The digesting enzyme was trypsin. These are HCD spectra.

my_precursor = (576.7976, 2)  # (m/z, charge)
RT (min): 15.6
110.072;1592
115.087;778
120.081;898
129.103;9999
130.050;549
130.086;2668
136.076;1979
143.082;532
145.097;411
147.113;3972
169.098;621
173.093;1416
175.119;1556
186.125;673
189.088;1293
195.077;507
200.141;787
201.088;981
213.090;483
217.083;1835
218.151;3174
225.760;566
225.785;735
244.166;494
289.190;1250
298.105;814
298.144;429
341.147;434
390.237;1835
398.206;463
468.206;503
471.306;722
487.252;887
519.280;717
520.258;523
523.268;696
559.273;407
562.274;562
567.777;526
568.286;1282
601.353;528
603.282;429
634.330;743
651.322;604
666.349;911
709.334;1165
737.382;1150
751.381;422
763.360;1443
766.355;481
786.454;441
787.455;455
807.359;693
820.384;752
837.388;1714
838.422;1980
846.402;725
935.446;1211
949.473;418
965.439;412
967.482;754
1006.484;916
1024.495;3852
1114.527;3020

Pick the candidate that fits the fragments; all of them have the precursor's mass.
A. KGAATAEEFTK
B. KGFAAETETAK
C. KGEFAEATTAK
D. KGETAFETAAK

D, peptide KGETAFETAAK.

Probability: 99%
Annotation:
mz,ion
115.087,internal AA-CO
120.081,imm(F)
129.103,y1-H2O
130.086,y1-NH3
143.082,internal AA
145.097,internal TA-CO
147.113,y1
169.098,b2-NH3
173.093,internal TA
186.125,b2
200.141,y2-H2O
218.151,y2
289.190,y3
298.144,b3-NH3
390.237,y4
398.206,b4-H2O
487.252,b5
519.280,y5
568.286,parent-NH3++
634.330,b6
666.349,y6
737.382,y7
763.360,b7
838.422,y8
846.402,b8-H2O
935.446,b9
949.473,y9-H2O
967.482,y9
1006.484,b10
1024.495,y10